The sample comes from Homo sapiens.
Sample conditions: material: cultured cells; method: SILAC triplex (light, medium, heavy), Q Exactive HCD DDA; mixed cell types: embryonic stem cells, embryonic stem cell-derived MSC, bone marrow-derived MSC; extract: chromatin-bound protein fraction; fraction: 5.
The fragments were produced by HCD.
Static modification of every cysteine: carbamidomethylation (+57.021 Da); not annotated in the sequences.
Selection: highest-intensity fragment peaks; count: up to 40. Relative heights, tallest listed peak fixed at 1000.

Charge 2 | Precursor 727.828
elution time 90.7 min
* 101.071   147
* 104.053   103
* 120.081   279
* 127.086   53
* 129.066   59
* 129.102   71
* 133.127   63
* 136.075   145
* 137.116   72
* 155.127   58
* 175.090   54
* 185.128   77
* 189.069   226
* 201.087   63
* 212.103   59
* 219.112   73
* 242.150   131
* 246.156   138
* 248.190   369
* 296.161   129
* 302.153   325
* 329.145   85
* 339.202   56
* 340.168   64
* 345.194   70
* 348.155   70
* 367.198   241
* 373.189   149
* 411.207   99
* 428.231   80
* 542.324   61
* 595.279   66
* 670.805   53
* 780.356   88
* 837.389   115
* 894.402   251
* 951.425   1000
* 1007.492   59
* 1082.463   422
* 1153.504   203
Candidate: MGLAMGGGGGASFDRA [secure]
Mods: none | Intensity explained: 65% | Bond coverage: 9 of 15 | Taxon: Homo sapiens | Observed mass: 1453.641 Da
Annotation:
* 101.071   147 int GA-CO
* 104.053   103 imm M
* 120.081   279 imm F
* 127.086   53 ?
* 129.066   59 int GA
* 129.102   71 ?
* 133.127   63 ?
* 136.075   145 ?
* 137.116   72 ?
* 155.127   58 ?
* 175.090   54 ?
* 185.128   77 int LA
* 189.069   226 b2+
* 201.087   63 ?
* 212.103   59 ?
* 219.112   73 ?
* 242.150   131 int GLA
* 246.156   138 y2+
* 248.190   369 ?
* 296.161   129 ?
* 302.153   325 b3+
* 329.145   85 ?
* 339.202   56 ?
* 340.168   64 ?
* 345.194   70 a4+
* 348.155   70 ?
* 367.198   241 ?
* 373.189   149 b4+
* 411.207   99 ?
* 428.231   80 ?
* 542.324   61 ?
* 595.279   66 y5+
* 670.805   53 ?
* 780.356   88 y8+
* 837.389   115 y9+
* 894.402   251 y10+
* 951.425   1000 y11+
* 1007.492   59 ?
* 1082.463   422 y12+
* 1153.504   203 y13+